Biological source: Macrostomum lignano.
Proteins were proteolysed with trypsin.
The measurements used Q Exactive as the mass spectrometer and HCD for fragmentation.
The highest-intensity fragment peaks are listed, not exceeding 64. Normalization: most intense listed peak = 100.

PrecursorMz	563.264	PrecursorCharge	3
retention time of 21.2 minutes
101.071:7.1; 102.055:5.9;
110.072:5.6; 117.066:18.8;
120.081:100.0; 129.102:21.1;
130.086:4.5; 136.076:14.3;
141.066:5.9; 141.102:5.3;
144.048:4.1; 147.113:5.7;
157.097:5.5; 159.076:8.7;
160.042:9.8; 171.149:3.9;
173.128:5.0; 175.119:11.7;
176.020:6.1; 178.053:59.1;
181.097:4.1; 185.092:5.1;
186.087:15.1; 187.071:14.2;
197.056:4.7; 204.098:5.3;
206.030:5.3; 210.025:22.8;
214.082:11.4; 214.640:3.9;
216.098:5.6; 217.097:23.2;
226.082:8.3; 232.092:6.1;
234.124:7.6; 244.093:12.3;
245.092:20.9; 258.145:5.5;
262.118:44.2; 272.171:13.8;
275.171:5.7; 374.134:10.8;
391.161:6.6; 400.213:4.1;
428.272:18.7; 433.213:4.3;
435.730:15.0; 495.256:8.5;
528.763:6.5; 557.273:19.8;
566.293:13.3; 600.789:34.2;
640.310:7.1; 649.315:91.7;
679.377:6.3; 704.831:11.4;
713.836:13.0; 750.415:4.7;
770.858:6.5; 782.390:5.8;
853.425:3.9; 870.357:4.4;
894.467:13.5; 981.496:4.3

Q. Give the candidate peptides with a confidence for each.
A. FNEPSGGEAGAQDRPR (99%)

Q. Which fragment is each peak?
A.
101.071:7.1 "imm(Q)"; 102.055:5.9 "imm(E)";
110.072:5.6 "?"; 117.066:18.8 "?";
120.081:100.0 "imm(F)"; 129.102:21.1 "?";
130.086:4.5 "?"; 136.076:14.3 "?";
141.066:5.9 "?"; 141.102:5.3 "?";
144.048:4.1 "?"; 147.113:5.7 "?";
157.097:5.5 "int PS-CO"; 159.076:8.7 "int GE-CO";
160.042:9.8 "?"; 171.149:3.9 "?";
173.128:5.0 "?"; 175.119:11.7 "y1";
176.020:6.1 "?"; 178.053:59.1 "?";
181.097:4.1 "?"; 185.092:5.1 "int PS";
186.087:15.1 "?"; 187.071:14.2 "int GE";
197.056:4.7 "?"; 204.098:5.3 "?";
206.030:5.3 "?"; 210.025:22.8 "?";
214.082:11.4 "?"; 214.640:3.9 "y3^2+";
216.098:5.6 "int NE-CO"; 217.097:23.2 "?";
226.082:8.3 "int NE-H2O"; 232.092:6.1 "?";
234.124:7.6 "a2"; 244.093:12.3 "int NE";
245.092:20.9 "b2-NH3"; 258.145:5.5 "?";
262.118:44.2 "b2"; 272.171:13.8 "y2";
275.171:5.7 "?"; 374.134:10.8 "b3-NH3";
391.161:6.6 "b3"; 400.213:4.1 "y7^2+";
428.272:18.7 "y3"; 433.213:4.3 "y13^3+";
435.730:15.0 "y8^2+"; 495.256:8.5 "?";
528.763:6.5 "y10^2+"; 557.273:19.8 "y11^2+";
566.293:13.3 "?"; 600.789:34.2 "y12^2+";
640.310:7.1 "y13-H2O^2+"; 649.315:91.7 "y13^2+";
679.377:6.3 "?"; 704.831:11.4 "y14-H2O^2+";
713.836:13.0 "y14^2+"; 750.415:4.7 "?";
770.858:6.5 "y15^2+"; 782.390:5.8 "y7-NH3";
853.425:3.9 "y8-NH3"; 870.357:4.4 "?";
894.467:13.5 "?"; 981.496:4.3 "?"